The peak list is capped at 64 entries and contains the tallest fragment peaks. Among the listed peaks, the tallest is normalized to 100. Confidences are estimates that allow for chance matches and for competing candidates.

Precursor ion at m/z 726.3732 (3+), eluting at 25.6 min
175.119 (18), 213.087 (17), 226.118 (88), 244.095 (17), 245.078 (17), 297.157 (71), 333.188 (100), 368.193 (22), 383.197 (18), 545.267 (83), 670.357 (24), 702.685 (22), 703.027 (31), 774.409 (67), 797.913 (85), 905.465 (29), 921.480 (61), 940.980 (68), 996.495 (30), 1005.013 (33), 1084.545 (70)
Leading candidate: APQASQPDAVKYFTKPDGTR [near certain, 99%]
Formula: C96H149N27O31
Monoisotopic mass: 2176.0913 Da
Precursor mass error: +3.0 ppm
Intensity explained: 87%
Bond coverage: 10 of 19
Organism: Caulobacter vibrioides
Observed mass: 2176.098 Da
Order taken from the database: A1-P2, S5-Q6, P7-K11, T14-K15, P16-D17, G18-T19
Marked peaks:
175.119: y1
213.087: internal-PD
226.118: internal-PQ
297.157: b3
333.188: y3
368.193: b4
545.267: y5
774.409: y7
797.913: y14++
905.465: y16++
921.480: y8
940.980: y17++
996.495: y18-NH3++
1005.013: y18++
1084.545: y9

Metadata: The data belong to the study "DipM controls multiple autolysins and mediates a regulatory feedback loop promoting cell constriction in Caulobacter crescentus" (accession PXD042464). The sample comes from Caulobacter vibrioides. Recorded for this sample: strain: NA1000 derivative; material: cells; extract: anti-FLAG co-immunoprecipitation after formaldehyde crosslinking. The proteins underwent trypsin digestion. How were the spectra acquired? On Q Exactive Plus, using HCD.